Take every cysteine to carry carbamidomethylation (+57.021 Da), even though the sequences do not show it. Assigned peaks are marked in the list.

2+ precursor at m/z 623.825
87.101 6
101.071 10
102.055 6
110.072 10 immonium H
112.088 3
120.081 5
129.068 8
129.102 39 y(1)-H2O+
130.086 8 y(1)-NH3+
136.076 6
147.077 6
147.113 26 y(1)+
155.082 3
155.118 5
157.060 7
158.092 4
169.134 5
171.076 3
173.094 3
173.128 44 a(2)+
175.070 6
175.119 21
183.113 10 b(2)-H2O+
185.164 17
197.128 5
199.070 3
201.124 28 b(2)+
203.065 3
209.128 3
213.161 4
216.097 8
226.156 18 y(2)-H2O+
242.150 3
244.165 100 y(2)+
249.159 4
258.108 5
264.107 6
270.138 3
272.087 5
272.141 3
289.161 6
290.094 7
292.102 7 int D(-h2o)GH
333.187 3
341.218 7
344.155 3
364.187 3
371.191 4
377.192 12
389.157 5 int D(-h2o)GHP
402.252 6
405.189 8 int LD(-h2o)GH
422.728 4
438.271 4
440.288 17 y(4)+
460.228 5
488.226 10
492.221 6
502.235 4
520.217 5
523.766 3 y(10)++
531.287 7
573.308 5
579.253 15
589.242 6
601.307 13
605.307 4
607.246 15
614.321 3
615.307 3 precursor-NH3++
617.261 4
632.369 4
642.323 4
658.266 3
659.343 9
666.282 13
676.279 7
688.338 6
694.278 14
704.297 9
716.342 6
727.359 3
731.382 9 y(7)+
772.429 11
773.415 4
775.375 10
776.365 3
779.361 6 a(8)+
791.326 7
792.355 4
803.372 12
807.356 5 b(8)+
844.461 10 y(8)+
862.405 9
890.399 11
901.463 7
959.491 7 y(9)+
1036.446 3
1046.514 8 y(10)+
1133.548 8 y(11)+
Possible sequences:
#1 ISSDLD(-h2o)GHPVPK | high
Mods: dehydration on D6
Formula: C55H87N15O18
Monoisotopic mass: 1245.6354 Da
Intensity explained: 43%
Species: Mus musculus

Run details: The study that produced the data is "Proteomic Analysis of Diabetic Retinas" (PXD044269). Derived from Mus musculus. The study asks how diabetes changes the retinal proteome and O-glycoproteome in mice. Retinas from streptozotocin-induced diabetic and vehicle-treated control mice were taken 12 weeks after injection and analysed by global GeLC-MS/MS proteomics, with a separate O-glycan enriched workflow. Enzymatic digestion was performed using trypsin. Fragmentation was carried out by HCD, with LTQ Orbitrap Velos as the instrument.